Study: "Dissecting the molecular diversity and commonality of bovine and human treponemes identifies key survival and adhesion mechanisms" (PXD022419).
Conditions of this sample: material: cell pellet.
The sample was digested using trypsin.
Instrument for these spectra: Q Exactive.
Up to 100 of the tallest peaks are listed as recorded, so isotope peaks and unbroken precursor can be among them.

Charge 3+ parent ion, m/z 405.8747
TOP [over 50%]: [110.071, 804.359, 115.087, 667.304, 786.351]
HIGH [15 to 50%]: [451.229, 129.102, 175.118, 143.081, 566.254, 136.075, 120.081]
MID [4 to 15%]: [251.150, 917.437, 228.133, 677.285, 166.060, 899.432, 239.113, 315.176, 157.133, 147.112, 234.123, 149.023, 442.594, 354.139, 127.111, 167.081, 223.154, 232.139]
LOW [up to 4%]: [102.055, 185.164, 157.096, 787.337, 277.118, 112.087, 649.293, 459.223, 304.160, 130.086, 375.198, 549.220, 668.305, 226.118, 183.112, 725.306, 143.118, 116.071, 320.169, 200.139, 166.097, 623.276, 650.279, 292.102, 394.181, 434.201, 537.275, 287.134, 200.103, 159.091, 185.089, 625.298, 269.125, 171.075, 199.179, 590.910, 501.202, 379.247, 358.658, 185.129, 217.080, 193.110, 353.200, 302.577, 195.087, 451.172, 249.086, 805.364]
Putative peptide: AAGVIHTDFER 99%
Molecular formula: C53H82N16O17
Calculated mass: 1214.6044 Da
Explained intensity: 82%
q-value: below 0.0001
Precursor neutral mass: 1214.602 Da
Residues the ladder does not order: none
Marked peaks:
102.055 immonium E
110.071 immonium H
112.087 immonium R-NH3
115.087 a2+
120.081 immonium F
129.102 int GV-CO
143.081 b2+
157.096 int GV
175.118 y1+
200.103 b3+
217.080 int TD
223.154 int IH-CO
226.118 y3++
228.133 int AGV
239.113 int HT
251.150 int IH
277.118 int FE
287.134 y2-NH3+
304.160 y2+
354.139 int HTD
434.201 y3-NH3+
451.229 y3+
459.223 y7++
537.275 y9++
549.220 y4-NH3+
566.254 y4+
649.293 y5-H2O+
650.279 y5-NH3+
667.304 y5+
668.305 y5+ iso1
786.351 y6-H2O+
787.337 y6-NH3+
804.359 y6+
805.364 y6+ iso1
899.432 y7-H2O+
917.437 y7+